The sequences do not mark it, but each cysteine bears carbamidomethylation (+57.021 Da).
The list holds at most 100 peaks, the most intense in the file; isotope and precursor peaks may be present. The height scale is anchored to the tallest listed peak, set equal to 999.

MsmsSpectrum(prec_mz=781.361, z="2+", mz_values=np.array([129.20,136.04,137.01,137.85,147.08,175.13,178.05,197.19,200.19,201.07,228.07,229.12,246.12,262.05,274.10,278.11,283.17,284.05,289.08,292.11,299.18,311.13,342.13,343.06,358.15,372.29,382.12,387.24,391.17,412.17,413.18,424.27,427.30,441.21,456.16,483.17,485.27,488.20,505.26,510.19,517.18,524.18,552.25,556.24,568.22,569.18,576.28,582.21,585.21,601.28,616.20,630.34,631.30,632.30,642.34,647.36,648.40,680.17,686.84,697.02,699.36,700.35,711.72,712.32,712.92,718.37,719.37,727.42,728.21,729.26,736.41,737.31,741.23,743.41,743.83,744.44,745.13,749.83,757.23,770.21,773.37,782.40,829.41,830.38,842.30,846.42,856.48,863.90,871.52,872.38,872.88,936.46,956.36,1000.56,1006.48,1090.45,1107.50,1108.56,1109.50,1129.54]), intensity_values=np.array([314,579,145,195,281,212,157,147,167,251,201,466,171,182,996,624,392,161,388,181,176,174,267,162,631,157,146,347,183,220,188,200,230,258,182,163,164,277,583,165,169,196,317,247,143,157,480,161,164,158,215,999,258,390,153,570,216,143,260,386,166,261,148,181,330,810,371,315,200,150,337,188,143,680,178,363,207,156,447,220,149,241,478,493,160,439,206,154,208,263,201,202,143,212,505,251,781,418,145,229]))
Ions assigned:
147.08 y1 +K
278.11 y2 +M
391.17 y3 +I
505.26 y4 +N
576.28 y5 +A
647.36 y6 +A
718.37 y7 +A
846.42 y8 +Q
1006.48 y9 +C
1107.50 y10 +T
292.11 b3 +GSF
556.24 b5 +YT
488.20 y4-NH3
1090.45 y10-NH3
274.10 b3-H2O
136.04 immonium Y
648.40 y6 iso1
719.37 y7 iso1
1108.56 y10 iso1
Potential peptides:
#1 GSFYTCQAAANIMK [99%]
Mods: only the fixed ones; Elemental formula: C67H104N18O21S2; Theoretical neutral mass: 1560.7065 Da; Share of listed intensity explained: 31%; Bond coverage: 11 of 13; Protein match: Short-chain dehydrogenase/reductase SDR (Tery_3927, Q10XR6); Protein positions: 112-125; Taxon: Trichodesmium erythraeum; Observed mass: 1560.707 Da; Order taken from the database: G1-F3

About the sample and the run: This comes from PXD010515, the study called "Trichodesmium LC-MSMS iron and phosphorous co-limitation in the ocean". Origin (species): Trichodesmium erythraeum IMS101. The sample: strain: IMS101. Proteins were digested with trypsin. The measurements were made on Orbitrap Fusion. Fragment tolerance: 0.5 m/z.